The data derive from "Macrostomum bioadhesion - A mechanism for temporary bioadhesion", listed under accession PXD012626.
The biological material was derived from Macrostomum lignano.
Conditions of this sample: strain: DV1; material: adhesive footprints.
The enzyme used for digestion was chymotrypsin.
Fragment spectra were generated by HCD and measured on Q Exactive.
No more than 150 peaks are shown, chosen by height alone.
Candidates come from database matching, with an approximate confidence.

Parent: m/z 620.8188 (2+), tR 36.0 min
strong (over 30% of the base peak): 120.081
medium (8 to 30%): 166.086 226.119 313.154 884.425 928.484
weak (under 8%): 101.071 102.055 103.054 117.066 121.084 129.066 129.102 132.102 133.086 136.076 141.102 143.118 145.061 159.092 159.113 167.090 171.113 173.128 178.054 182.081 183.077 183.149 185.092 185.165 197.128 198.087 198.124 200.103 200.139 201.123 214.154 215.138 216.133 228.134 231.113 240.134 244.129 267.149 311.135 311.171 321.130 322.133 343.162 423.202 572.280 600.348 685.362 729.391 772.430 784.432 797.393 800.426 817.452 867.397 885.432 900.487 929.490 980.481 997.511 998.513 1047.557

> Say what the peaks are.
166.086 = y1 +F | 313.154 = y2 +F | 797.393 = y6 | 884.425 = y7 +S | 997.511 = y8 +I | 145.061 = b2 +GS | 244.129 = b3 +V | 600.348 = b6 +ISR | 729.391 = b7 +E | 800.426 = b8 +A | 928.484 = b9 +Q | 423.202 = y3-H2O | 867.397 = y7-NH3 | 980.481 = y8-NH3 | 226.119 = b3-H2O | 117.066 = a2 | 216.133 = a3 | 772.430 = a8 | 900.487 = a9 | 173.128 = int IS-CO | 200.103 = int AQ | 201.123 = int IS | 101.071 = immonium Q | 102.055 = immonium E | 120.081 = immonium F | 121.084 = immonium F M+1 | 167.090 = y1 M+1 | 885.432 = y7 M+1 | 929.490 = b9 M+1 | 998.513 = y8 M+1

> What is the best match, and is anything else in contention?
GSVISREAQFF, near certain, 99%

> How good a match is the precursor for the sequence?
Referenced to the computed m/z of 620.8197, the error is -1.4 ppm.

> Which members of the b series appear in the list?
b2, b3, b6, b7, b8 and b9.